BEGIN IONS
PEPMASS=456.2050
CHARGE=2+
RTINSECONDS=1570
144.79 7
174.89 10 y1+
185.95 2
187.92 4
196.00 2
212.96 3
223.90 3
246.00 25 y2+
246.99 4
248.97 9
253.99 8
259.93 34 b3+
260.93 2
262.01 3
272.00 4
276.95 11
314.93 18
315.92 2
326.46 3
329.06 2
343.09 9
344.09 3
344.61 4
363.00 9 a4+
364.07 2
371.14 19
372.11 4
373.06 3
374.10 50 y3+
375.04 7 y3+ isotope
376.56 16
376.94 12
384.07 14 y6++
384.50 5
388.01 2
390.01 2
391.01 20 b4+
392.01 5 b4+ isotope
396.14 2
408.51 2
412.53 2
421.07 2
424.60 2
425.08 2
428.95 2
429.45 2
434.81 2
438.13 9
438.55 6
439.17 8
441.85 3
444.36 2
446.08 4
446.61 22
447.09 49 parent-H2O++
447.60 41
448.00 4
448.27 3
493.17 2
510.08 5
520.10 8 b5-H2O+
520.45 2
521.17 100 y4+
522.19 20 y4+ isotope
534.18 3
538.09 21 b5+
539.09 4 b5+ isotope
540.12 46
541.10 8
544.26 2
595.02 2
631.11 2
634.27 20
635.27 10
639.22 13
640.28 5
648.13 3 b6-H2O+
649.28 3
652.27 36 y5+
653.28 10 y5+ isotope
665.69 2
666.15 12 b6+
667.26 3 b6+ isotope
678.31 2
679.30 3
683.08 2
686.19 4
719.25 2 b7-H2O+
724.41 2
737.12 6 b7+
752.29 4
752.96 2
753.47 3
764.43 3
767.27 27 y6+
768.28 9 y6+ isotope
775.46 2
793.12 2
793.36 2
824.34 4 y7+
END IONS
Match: SGDMFQAR - 0.99
Mods: none
Molecular formula: C37H58N12O13S
Theoretical neutral mass: 910.3967 Da
Backbone bonds with an ion: 7 of 7
Specificity: one end was not made by the enzyme
Residues whose order the peaks leave open: none

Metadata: Source species: Rhizobium cf. leguminosarum. The sample: material: whole cell lysate; treatment: sulfoquinovose. The enzyme used for digestion was trypsin. Which instrument and fragmentation? LTQ Orbitrap Elite and CID. Low-resolution MS/MS; allow 0.5 m/z on fragment masses.